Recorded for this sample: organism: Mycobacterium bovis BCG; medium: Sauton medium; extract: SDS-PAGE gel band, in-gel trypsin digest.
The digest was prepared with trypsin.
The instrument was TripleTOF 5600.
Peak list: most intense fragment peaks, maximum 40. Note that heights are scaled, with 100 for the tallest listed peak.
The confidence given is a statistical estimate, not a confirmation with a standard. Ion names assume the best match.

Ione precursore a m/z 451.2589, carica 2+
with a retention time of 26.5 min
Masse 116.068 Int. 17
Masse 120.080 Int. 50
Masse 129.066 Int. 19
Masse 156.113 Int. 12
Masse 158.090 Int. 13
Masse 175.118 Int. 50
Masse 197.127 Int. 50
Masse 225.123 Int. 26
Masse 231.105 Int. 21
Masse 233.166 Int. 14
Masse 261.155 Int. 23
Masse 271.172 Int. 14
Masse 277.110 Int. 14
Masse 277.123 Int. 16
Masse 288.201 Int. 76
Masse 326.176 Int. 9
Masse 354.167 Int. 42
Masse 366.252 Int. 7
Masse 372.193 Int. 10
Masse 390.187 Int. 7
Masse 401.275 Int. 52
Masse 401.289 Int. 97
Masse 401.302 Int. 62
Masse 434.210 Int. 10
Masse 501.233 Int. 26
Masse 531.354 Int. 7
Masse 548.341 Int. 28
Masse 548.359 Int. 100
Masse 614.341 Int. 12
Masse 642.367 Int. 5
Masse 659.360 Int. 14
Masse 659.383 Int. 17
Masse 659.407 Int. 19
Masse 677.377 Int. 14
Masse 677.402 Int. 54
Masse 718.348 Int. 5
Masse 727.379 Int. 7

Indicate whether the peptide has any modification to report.
Yes, as follows: cyclisation to pyroglutamate on the N-terminus.

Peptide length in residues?
Length: 7 residues.

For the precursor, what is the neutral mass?
900.503 Da, i.e. (m/z − 1.00728) × 2.

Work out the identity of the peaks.
175.118: y1 +R, 288.201: y2 +I, 401.289: y3 +L, 548.359: y4 +F, 677.402: y5 +E, 225.123: b2 +[Gln->pyro-Glu]-QI, 354.167: b3 +E, 501.233: b4 +F, 158.090: y1-NH3, 271.172: y2-NH3, 659.383: y5-H2O, 197.127: a2, 326.176: a3, 120.080: immonium F

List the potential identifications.
1. [Gln->pyro-Glu]-QIEFLIR	0.99

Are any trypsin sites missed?
Count: 0.

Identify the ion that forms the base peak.
You are looking at y4 at m/z 548.359, which corresponds to the last 4 residues (FLIR), charge 1+.

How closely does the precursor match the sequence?
The expected m/z is 451.2607, making the error -4.1 ppm.

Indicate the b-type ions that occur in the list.
b2, b3 and b4.